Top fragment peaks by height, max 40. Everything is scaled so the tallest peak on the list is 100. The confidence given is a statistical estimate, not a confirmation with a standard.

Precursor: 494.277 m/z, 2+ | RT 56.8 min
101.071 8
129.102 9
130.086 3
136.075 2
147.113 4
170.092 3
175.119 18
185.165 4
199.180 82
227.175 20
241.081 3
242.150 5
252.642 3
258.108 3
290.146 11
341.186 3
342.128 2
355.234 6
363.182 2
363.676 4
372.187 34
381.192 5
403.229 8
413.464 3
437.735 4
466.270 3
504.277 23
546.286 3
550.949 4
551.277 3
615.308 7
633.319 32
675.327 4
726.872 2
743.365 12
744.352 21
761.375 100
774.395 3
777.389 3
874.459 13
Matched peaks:
mz,ion
175.119,y1
290.146,y2
403.229,y3
504.277,y4
252.642,y4^2
633.319,y5
761.375,y6
381.192,y6^2
874.459,y7
437.735,y7^2
227.175,b2
355.234,b3
615.308,y5-H2O
743.365,y6-H2O
744.352,y6-NH3
372.187,y6-H2O^2
466.270,b4-H2O
199.180,a2
242.150,int(IQ)
258.108,int(QE)
101.071,imm Q
Likeliest peptide: IIQETLDR
Confidence in the match: 99%
Theoretical neutral mass: 986.5397 Da; Share of listed intensity explained: 87%; Cleavages seen: 7 of 7; Measured neutral mass: 986.539 Da; Order not shown by the fragments: none

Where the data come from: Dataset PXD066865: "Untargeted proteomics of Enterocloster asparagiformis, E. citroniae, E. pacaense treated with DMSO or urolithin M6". Enzyme: trypsin. Measurements were performed with Orbitrap Fusion as the instrument.